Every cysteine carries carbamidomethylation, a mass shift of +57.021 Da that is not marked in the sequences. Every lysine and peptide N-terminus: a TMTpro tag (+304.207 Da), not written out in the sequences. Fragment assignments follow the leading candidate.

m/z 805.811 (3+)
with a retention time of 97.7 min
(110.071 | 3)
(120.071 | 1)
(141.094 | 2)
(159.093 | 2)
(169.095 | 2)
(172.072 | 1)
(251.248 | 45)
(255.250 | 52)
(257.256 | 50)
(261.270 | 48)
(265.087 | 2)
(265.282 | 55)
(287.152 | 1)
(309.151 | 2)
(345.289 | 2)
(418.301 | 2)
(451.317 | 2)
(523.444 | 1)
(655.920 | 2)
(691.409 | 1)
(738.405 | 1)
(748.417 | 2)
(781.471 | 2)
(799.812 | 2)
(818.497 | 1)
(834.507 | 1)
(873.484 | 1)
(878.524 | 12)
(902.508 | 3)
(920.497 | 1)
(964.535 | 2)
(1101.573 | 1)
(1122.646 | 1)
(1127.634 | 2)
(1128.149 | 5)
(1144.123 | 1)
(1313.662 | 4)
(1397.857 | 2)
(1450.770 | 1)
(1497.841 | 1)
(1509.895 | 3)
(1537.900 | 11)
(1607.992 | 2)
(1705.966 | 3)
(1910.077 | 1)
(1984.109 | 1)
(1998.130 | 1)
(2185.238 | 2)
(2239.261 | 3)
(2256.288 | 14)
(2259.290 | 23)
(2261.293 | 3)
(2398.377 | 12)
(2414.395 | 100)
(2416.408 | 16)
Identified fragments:
| m/z | ion |
|---|---|
| 451.32 | y1 +K |
| 781.47 | y5 |
| 878.52 | y6 +P |
| 655.92 | y7^2 +K |
| 1397.86 | y8 +S |
| 834.51 | y11^2 +GNV |
| 1998.13 | y14 +SGW |
| 418.30 | b1 +L |
| 748.42 | b4 +SGW |
| 1537.90 | b9 |
| 1705.97 | b11 +PA |
| 873.48 | b12-NH3^2 |
| 1509.90 | a9 |
| 799.81 | precursor-H2O^3 |
| 159.09 | imm W |
Leading candidate: LSGWGNVSKPAGTTK [90%]
PTMs: only the fixed ones
Theoretical neutral mass: 2414.4103 Da
Explained intensity: 9%
Cleavages seen: 8 of 14
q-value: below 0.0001
Neutral mass: 2414.411 Da
Stretches of unproven order: S2-W4, G5-V7, G12-T14

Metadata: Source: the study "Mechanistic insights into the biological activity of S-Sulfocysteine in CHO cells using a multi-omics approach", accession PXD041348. The material is from Cricetulus griseus. Sample conditions: run type: fraction series; strain: CHO-K1 GS; material: cells; extract: tryptic peptides, high pH reversed-phase fraction; fraction: fraction 4. Digest: trypsin. Source instrument: timsTOF Pro.